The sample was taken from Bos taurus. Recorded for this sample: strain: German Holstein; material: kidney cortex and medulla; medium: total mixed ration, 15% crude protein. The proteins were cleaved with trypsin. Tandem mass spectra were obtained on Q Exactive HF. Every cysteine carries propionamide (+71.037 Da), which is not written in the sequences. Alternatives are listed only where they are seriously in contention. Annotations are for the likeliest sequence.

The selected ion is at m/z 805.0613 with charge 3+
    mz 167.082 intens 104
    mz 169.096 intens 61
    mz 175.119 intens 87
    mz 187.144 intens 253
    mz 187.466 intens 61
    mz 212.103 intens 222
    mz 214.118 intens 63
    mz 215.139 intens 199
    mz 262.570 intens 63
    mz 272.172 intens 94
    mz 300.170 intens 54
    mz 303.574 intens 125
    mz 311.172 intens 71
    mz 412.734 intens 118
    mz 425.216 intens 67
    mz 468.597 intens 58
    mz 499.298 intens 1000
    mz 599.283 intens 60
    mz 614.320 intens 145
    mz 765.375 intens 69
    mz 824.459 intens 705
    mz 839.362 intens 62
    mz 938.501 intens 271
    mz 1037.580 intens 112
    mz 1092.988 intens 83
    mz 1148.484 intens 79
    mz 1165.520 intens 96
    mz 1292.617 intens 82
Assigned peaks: 499.298 = y4; 824.459 = y7; 938.501 = y8; 187.144 = a2; 212.103 = int. NP; 215.139 = b2; 614.320 = y5; 412.734 = y7++; 1037.580 = y9; 1165.520 = b9; 175.119 = y1; 1148.484 = b9-NH3; 311.172 = int. PNV; 425.216 = int. NPNV; 214.118 = int. NV
First choice: TLFNQWM[+15.9949]NNPNVNPIDPNLR
Chance of being right: 0.90
Chemical formula: C106H161N31O32S | Mass error: -1.0 ppm | Explained intensity: 78%